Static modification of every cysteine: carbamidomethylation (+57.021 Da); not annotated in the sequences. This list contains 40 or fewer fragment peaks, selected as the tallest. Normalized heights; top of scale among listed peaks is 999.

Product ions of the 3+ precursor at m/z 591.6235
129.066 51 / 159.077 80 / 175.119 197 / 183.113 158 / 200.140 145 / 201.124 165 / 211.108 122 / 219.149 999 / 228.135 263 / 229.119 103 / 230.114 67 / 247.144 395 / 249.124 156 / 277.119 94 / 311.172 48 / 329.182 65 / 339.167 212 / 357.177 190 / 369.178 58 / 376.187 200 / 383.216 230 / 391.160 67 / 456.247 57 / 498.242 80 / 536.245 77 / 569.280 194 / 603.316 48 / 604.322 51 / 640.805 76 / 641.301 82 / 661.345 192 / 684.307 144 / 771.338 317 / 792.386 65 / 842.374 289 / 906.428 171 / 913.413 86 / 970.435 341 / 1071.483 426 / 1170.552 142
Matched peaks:
y1 175.119
y3 383.216
y4 498.242
y5 569.280
y6 684.307
y7 771.338
y8 842.374
y9 913.413
y10 970.435
y11 1071.483
y11^2 536.245
y12 1170.552
b2 247.144
b3 376.187
b5 603.316
y13-H2O^2 640.805
y13-NH3^2 641.301
a2 219.149
int. GA 129.066
int. TG 159.077
int. VT-H2O 183.113
int. VQ-CO 200.140
int. VT 201.124
int. VE-H2O 211.108
int. VQ 228.135
int. VE 229.119
int. TGA 230.114
int. QVT-H2O 311.172
int. QVT 329.182
int. EVQ-H2O 339.167
int. EVQ 357.177
int. VEVQ 456.247
Leading candidate: FVEVQVTGAASDADAHR, confident
Precursor mass error: -0.1 ppm; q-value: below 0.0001; Protein: Arginine biosynthesis bifunctional protein ArgJ (argJ, A1B590); Taxon: Paracoccus denitrificans; Stretches of unproven order: F1-V2, V4-Q5, A15-H16
Another precursor seems to contribute: FENMGAQMVR [z=2] - b2 277.119, b3 391.160, y5 604.322, y6 661.345, y7 792.386, y8 906.428

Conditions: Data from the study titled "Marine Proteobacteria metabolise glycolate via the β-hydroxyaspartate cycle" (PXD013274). This sample is of Paracoccus denitrificans PD1222 origin. The sample was digested using trypsin. Spectra from Q Exactive.